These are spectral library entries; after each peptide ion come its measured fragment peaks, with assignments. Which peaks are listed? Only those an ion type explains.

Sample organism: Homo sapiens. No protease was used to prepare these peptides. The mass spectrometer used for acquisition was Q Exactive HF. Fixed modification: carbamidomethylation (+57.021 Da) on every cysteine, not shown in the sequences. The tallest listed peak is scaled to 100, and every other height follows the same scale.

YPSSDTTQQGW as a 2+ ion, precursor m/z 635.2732
m/z 101.072 (26) <imm. Q> | m/z 136.076 (27) <imm. Y> | m/z 159.092 (56) <imm. W>
m/z 205.098 (100) <y1> | m/z 244.109 (11) <y2-H2O> | m/z 261.126 (20) <b2>
m/z 262.119 (94) <y2> | m/z 348.158 (12) <b3> | m/z 372.168 (22) <y3-H2O>
m/z 373.151 (16) <y3-NH3> | m/z 387.151 (24) <int. PSSD> | m/z 390.179 (12) <y3>
m/z 391.147 (8) <int. SSDT> | m/z 488.201 (7) <int. PSSDT> | m/z 550.217 (12) <b5>
m/z 651.263 (15) <b6> | m/z 734.302 (25) <b7-H2O> | m/z 752.314 (11) <b7>
m/z 862.363 (15) <b8-H2O> | m/z 880.372 (28) <b8> | m/z 1008.430 (12) <b9>
m/z 1065.451 (10) <b10>
Probability: 99%

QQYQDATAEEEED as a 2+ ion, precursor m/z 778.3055
m/z 134.045 (33) <y1> | m/z 136.076 (17) <imm. Y> | m/z 201.088 (19) <int. AE>
m/z 231.099 (14) <int. EE-CO> | m/z 241.083 (74) <int. EE-H2O> | m/z 245.078 (100) <y2-H2O>
m/z 257.125 (10) <b2> | m/z 259.093 (70) <int. EE> | m/z 263.088 (29) <y2>
m/z 292.130 (14) <int. QY> | m/z 370.125 (21) <int. EEE-H2O> | m/z 374.121 (23) <y3-H2O>
m/z 388.136 (18) <int. EEE> | m/z 392.131 (12) <y3> | m/z 403.162 (12) <b3-NH3>
m/z 407.157 (10) <int. YQD> | m/z 420.189 (17) <b3> | m/z 431.179 (9) <int. TAEE>
m/z 459.174 (9) <int. AEEE> | m/z 521.173 (9) <y4> | m/z 531.223 (11) <b4-NH3>
m/z 548.245 (9) <b4> | m/z 645.264 (17) <b5-H2O> | m/z 646.250 (21) <b5-NH3>
m/z 716.301 (13) <b6-H2O> | m/z 717.290 (13) <b6-NH3> | m/z 734.310 (19) <b6>
m/z 817.348 (59) <b7-H2O> | m/z 835.355 (23) <b7> | m/z 888.388 (79) <b8-H2O>
m/z 906.395 (17) <b8> | m/z 1017.428 (37) <b9-H2O> | m/z 1035.442 (18) <b9>
m/z 1164.479 (11) <b10>
Probability: 99%

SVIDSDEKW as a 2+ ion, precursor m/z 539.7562
m/z 84.081 (4) <imm. K-NH3> | m/z 86.097 (39) <imm. L/I> | m/z 159.113 (100) <a2>
m/z 187.108 (33) <b2> | m/z 201.124 (2) <int. ID-CO> | m/z 205.097 (1) <y1>
m/z 229.119 (5) <int. ID> | m/z 240.134 (9) <int. EK-H2O> | m/z 245.077 (3) <int. DE>
m/z 258.145 (2) <int. EK> | m/z 332.110 (1) <int. SDE> | m/z 333.193 (8) <y2>
m/z 431.177 (1) <int. IDSD> | m/z 444.224 (1) <y3-H2O> | m/z 447.136 (9) <int. DSDE>
m/z 460.207 (2) <int. SDEK> | m/z 462.235 (7) <y3> | m/z 577.265 (1) <y4>
m/z 664.295 (20) <y5> | m/z 761.318 (4) <y6-H2O> | m/z 779.321 (43) <y6>
m/z 892.406 (41) <y7>
Probability: 99%

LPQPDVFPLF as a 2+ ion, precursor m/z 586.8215
m/z 86.097 (18) <imm. L/I> | m/z 101.071 (4) <imm. Q> | m/z 120.081 (61) <imm. F>
m/z 166.086 (33) <y1> | m/z 183.150 (16) <a2> | m/z 211.144 (17) <b2>
m/z 226.118 (7) <int. PQ> | m/z 279.170 (4) <y2> | m/z 312.156 (6) <int. PDV>
m/z 339.203 (2) <b3> | m/z 376.223 (12) <y3> | m/z 438.199 (4) <int. PQPD>
m/z 459.224 (5) <int. PDVF> | m/z 523.291 (2) <y4> | m/z 537.267 (7) <int. PQPDV>
m/z 551.282 (3) <b5> | m/z 622.355 (4) <y5> | m/z 650.350 (31) <b6>
m/z 669.362 (2) <int. PDVFPL> | m/z 684.333 (9) <int. PQPDVF> | m/z 769.424 (13) <a7>
m/z 779.407 (3) <b7-H2O> | m/z 780.399 (2) <b7-NH3> | m/z 797.419 (100) <b7>
m/z 894.468 (2) <b8> | m/z 1007.552 (9) <b9>
Probability: 99%